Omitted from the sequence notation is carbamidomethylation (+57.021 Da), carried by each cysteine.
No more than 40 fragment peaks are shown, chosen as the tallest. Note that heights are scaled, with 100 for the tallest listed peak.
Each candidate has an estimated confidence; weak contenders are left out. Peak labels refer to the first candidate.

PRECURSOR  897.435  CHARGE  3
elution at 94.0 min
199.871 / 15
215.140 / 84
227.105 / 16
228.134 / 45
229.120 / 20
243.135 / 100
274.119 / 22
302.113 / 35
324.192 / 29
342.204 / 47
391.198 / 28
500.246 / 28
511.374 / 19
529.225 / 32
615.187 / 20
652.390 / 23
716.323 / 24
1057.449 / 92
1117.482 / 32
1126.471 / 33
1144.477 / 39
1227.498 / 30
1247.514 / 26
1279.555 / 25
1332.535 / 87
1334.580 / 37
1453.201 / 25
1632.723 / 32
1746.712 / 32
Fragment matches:
m/z 500.25: y4
m/z 716.32: y6
m/z 1057.45: y9
m/z 529.23: y9++
m/z 1144.48: y10
m/z 243.14: b2
m/z 342.20: b3
m/z 1126.47: y10-H2O
m/z 1227.50: y11-H2O
m/z 324.19: b3-H2O
m/z 215.14: a2
m/z 227.11: int PE
m/z 228.13: int VQ
m/z 229.12: int ID
m/z 274.12: int DW-CO
m/z 302.11: int DW
m/z 391.20: int VQY
Plausible peptides: {"ELVVQYVIDWISTSPEDSEHSEK": 0.90}
PTMs: none
Elemental formula: C119H180N28O43
Monoisotopic mass: 2689.2759 Da
Bonds covered: 6 of 22
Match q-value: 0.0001
Residues the ladder does not order: E1-L2, V4-T13, P15-D17, S18-E19, H20-K23

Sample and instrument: The digest was prepared with trypsin. How were the ions fragmented? By HCD.